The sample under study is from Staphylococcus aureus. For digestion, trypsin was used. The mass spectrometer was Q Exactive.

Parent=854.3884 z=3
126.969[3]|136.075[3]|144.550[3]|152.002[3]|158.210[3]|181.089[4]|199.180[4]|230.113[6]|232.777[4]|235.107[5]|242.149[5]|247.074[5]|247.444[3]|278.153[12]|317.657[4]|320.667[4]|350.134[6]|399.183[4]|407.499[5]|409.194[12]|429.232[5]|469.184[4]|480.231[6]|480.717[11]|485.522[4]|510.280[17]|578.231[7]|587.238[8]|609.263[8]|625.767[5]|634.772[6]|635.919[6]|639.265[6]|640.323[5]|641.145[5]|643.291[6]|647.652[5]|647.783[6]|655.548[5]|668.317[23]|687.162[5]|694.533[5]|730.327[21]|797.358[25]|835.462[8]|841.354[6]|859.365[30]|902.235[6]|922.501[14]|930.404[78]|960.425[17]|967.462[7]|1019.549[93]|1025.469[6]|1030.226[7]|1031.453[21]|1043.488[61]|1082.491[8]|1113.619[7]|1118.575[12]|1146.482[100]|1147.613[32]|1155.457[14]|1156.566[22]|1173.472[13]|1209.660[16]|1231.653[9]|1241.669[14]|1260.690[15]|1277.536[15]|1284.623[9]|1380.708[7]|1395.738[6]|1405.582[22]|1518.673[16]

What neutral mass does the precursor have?
The calculation (m/z − 1.00728) × 3 returns 2560.143 Da.

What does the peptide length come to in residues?
Its length is 22 residues.

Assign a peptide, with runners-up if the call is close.
M(+15.99)VHNGIEYADMQLIAESYAMMK
Conf.: near certain
Other possibilities: none

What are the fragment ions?
y2 278.15 | y3 409.19 | y4 480.23 | y5 643.29 | y6 730.33 | y7 859.37 | y8 930.40 | y9 1043.49 | y10 1156.57 | y11 1284.62 | b6 668.32 | b7 797.36 | b7^2 399.18 | b8 960.43 | b8^2 480.72 | b9 1031.45 | b10 1146.48 | b11 1277.54 | b11^2 639.27 | b12 1405.58 | b13 1518.67 | y7-18 841.35 | y9-18 1025.47 | b9-64 967.46 | b10-64 1082.49 | a6 640.32 | int(YA) 235.11 | int(QL) 242.15 | int(DM) 247.07 | int(YAD) 350.13 | Imm-Y 136.08

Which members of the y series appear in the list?
y2, y3, y4, y5, y6, y7, y8, y9, y10 and y11.